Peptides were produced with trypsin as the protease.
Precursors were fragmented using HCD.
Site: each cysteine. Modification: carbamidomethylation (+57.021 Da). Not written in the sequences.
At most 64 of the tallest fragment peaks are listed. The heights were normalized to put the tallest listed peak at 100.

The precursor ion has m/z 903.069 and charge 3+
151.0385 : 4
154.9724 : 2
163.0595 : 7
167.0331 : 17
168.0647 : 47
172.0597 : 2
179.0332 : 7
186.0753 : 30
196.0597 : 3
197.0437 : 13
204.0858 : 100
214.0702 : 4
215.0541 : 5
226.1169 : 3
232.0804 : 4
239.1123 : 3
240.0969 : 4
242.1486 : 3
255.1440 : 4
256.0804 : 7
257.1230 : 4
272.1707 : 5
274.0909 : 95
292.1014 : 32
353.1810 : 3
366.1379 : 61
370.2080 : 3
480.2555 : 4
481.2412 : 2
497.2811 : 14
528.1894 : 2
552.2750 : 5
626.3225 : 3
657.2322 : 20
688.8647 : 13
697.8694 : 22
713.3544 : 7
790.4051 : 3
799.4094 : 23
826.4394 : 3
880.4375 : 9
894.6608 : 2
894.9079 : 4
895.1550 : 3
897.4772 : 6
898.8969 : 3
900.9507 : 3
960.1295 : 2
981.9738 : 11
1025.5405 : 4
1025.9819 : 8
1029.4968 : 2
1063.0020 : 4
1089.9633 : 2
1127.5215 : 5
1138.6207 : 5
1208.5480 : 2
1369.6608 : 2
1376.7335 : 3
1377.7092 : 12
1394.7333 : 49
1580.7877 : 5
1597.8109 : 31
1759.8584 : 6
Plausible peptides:
1. QQLQALS(+1312.46)EPQPR | 90%
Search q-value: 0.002 | Precursor neutral mass: 2706.185 Da | Stretches of unproven order: P9-Q10, P11-R12
Fragment matches: 168.06 HexNAc-2H2O oxonium, 186.08 HexNAc-H2O oxonium, 204.09 HexNAc oxonium, 226.12 int PQ, 239.11 b2-18, 240.10 b2-17, 242.15 int QL, 255.14 y2-17, 257.12 b2, 272.17 y2, 274.09 NeuAc-H2O oxonium, 292.10 NeuAc oxonium, 353.18 b3-17, 366.14 HexHexNAc oxonium, 370.21 b3, 480.26 b4-18, 481.24 b4-17, 497.28 y4, 528.19 Hex2HexNAc oxonium, 552.28 b5-17, 626.32 y5, 657.23 HexHexNAcNeuAc oxonium, 697.87 Y0^2, 713.35 y6, 799.41 Y1^2, 826.44 y7, 897.48 y8, 1025.54 y9, 1138.62 y10, 1394.73 Y0, 1597.81 Y1